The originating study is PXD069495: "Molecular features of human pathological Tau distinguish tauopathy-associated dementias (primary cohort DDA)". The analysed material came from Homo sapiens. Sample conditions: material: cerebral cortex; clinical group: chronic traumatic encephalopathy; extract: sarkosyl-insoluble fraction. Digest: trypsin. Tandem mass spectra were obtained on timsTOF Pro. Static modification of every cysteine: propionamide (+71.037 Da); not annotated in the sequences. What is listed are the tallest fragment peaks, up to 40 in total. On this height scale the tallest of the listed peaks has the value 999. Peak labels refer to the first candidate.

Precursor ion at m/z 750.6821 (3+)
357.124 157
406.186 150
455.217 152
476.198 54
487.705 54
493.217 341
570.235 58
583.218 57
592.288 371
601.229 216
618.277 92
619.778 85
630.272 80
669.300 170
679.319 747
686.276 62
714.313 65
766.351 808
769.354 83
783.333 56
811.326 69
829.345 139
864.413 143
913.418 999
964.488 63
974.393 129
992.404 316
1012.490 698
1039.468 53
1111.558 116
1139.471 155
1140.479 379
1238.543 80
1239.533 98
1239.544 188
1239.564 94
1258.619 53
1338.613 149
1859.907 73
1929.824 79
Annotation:
406.186 → y3
493.217 → y4
592.288 → y5
679.319 → y6
766.351 → y7
913.418 → y8
1012.490 → y9
1111.558 → y10
1258.619 → y11
601.229 → b5
714.313 → b6
829.345 → b7
992.404 → b8
1139.471 → b9
1238.543 → b10
357.124 → b3-H2O
583.218 → b5-H2O
811.326 → b7-H2O
974.393 → b8-H2O
455.217 → PELD internal
618.277 → PELDY internal
Proposed sequence: EACPELDYFVVFSSVSCGR
How sure: 0.99
Precursor mass error: +5.0 ppm; Share of listed intensity explained: 75%; Cleavages seen: 12 of 18; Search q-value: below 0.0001; Protein match: Fatty acid synthase (FASN, P49327); Organism: Homo sapiens; Order not shown by the fragments: E1-E5, C17-R19